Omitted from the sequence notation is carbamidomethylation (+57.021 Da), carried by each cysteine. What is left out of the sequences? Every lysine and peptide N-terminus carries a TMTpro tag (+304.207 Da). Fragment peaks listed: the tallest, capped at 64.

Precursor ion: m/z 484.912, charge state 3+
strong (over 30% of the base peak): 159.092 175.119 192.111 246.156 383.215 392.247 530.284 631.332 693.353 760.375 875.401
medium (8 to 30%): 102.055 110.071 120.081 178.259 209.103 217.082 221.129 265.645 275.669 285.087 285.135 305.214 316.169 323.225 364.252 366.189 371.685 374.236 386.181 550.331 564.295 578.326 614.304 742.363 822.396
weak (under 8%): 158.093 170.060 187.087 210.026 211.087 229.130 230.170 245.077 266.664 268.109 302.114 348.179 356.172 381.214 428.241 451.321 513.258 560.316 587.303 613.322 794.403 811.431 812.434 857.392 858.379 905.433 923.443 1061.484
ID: SWN[Deamidated]ETFHAR
Probability: 0.99
Bond coverage: 8 of 8
Protein match: ATP synthase peripheral stalk subunit d, mitochondrial (Atp5pd, Q9DCX2)
Observed mass: 1451.714 Da
Order taken from the database: none
Assigned peaks:
m/z 175.119: y1
m/z 246.156: y2
m/z 383.215: y3
m/z 192.111: y3²⁺
m/z 530.284: y4
m/z 265.645: y4²⁺
m/z 631.332: y5
m/z 316.169: y5²⁺
m/z 760.375: y6
m/z 875.401: y7
m/z 1061.484: y8
m/z 392.247: b1
m/z 578.326: b2
m/z 693.353: b3
m/z 822.396: b4
m/z 923.443: b5
m/z 158.093: y1-NH3
m/z 229.130: y2-NH3
m/z 366.189: y3-NH3
m/z 513.258: y4-NH3
m/z 613.322: y5-H2O
m/z 614.304: y5-NH3
m/z 742.363: y6-H2O
m/z 371.685: y6-H2O²⁺
m/z 857.392: y7-H2O
m/z 858.379: y7-NH3
m/z 560.316: b2-H2O
m/z 905.433: b5-H2O
m/z 364.252: a1
m/z 550.331: a2
m/z 794.403: a4
m/z 209.103: internal HA
m/z 217.082: internal N[Deamidated]E-CO
m/z 245.077: internal N[Deamidated]E
m/z 285.135: internal FH
m/z 302.114: internal WN[Deamidated]
m/z 356.172: internal FHA
m/z 386.181: internal TFH
m/z 102.055: immonium E
m/z 110.071: immonium H
m/z 120.081: immonium F
m/z 159.092: immonium W
m/z 305.214: intact tag

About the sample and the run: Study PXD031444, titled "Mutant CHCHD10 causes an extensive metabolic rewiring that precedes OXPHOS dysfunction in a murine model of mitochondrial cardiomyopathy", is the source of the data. Taxon: Mus musculus. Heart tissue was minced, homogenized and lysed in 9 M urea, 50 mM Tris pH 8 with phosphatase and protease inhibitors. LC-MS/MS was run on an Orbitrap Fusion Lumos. The proteins underwent trypsin digestion. Spectra were acquired by HCD fragmentation; the instrument was Orbitrap Fusion Lumos.